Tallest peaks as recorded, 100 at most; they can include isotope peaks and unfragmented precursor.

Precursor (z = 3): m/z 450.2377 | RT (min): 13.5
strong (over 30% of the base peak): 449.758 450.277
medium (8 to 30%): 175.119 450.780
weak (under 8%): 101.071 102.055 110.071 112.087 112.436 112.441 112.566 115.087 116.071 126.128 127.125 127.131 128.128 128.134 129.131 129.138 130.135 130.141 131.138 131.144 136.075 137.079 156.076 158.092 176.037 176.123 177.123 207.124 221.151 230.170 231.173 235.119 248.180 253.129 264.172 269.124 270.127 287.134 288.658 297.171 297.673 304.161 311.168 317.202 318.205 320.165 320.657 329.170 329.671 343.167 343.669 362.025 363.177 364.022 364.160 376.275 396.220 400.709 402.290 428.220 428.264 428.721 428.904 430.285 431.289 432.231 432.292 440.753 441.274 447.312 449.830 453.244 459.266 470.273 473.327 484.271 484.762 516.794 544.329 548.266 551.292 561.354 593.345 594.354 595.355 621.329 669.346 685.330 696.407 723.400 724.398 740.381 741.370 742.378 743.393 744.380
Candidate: [TMT6plex]-M[Oxidation]GNHLGIQPH (prob. 0.99)
PTMs: a TMT 6/10/11-plex tag on the N-terminus and oxidation on M1; Elemental formula: C55[13C]4H94N17[15N]O16S; Monoisotopic mass: 1347.6920 Da; Mass error: -0.6 ppm; Share of listed intensity explained: 24%; Bond coverage: 7 of 9; Protein match: (Fe-S)-binding protein (DQK91_17340, A0A6P1ZEM3); Location: 208-217; Protein's organism: Oceanidesulfovibrio marinus; Observed mass: 1347.691 Da; Specificity: one end was not made by the enzyme
Annotation: [(101.071, "Q immonium"), (110.071, "H immonium"), (126.128, "reporter"), (127.125, "reporter"), (127.131, "reporter"), (128.128, "reporter"), (128.134, "reporter"), (129.131, "reporter"), (129.138, "reporter"), (130.135, "reporter"), (130.141, "reporter"), (131.138, "reporter"), (131.144, "reporter"), (156.076, "y1"), (230.170, "intact tag"), (231.173, "intact tag isotope"), (235.119, "y2-H2O"), (253.129, "y2"), (343.167, "b4²⁺"), (343.669, "b4²⁺ isotope"), (363.177, "y3-H2O"), (364.160, "y3-NH3"), (396.220, "internal GIQP"), (428.220, "b6²⁺"), (428.721, "b6²⁺ isotope"), (428.904, "p-CH4SO³⁺"), (484.271, "b3-CH4SO"), (484.762, "b7²⁺"), (548.266, "b3"), (551.292, "y5"), (621.329, "b4-CH4SO"), (685.330, "b4")]

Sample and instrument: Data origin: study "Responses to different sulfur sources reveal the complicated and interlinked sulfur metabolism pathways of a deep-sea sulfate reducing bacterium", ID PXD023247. Taxonomy: Oceanidesulfovibrio marinus. Sample details: run type: fraction series; strain: CS1; material: cells. The proteins underwent trypsin digestion. Peptides were fragmented with HCD and the spectra were recorded on Q Exactive Plus.